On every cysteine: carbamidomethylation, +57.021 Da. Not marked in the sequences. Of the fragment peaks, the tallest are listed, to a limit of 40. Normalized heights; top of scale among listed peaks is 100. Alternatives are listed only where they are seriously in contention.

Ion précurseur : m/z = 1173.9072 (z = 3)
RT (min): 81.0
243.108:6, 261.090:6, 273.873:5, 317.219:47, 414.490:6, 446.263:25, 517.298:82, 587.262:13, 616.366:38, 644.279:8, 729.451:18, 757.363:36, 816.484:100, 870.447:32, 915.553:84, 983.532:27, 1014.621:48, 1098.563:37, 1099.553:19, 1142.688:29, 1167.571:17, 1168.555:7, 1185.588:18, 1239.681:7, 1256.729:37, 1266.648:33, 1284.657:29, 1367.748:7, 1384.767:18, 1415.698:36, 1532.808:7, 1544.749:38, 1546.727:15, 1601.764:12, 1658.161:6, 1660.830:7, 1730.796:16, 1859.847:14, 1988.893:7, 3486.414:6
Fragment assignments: 317.219 is y3 | 446.263 is y4 | 517.298 is y5 | 616.366 is y6 | 729.451 is y7 | 816.484 is y8 | 915.553 is y9 | 1014.621 is y10 | 1142.688 is y11 | 1256.729 is y12 | 587.262 is b5 | 644.279 is b6 | 757.363 is b7 | 870.447 is b8 | 983.532 is b9 | 1098.563 is b10 | 1185.588 is b11 | 1284.657 is b12 | 1415.698 is b13 | 1544.749 is b14 | 1601.764 is b15 | 1730.796 is b16 | 1859.847 is b17 | 1988.893 is b18 | 1367.748 is y13-NH3 | 1167.571 is b11-H2O | 1168.555 is b11-NH3 | 1266.648 is b12-H2O | 243.108 is int QN | 261.090 is int ME
Putative peptide: NTSFHGILLDSVMEGEEEM[+15.9949]QNQVVSLVAEGIK [99%]
Modifications: oxidation on M19
Monoisotopic mass: 3518.6909 Da
Mass error: +2.5 ppm
Cleavages seen: 24 of 31
Observed mass: 3518.700 Da

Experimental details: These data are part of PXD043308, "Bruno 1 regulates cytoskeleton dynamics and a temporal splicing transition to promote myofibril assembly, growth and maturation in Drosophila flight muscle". Sample origin: Drosophila melanogaster. Sample conditions: material: flight muscle. Protease used: trypsin. The peptide ions were fragmented by HCD; the mass spectrometer was Q Exactive HF.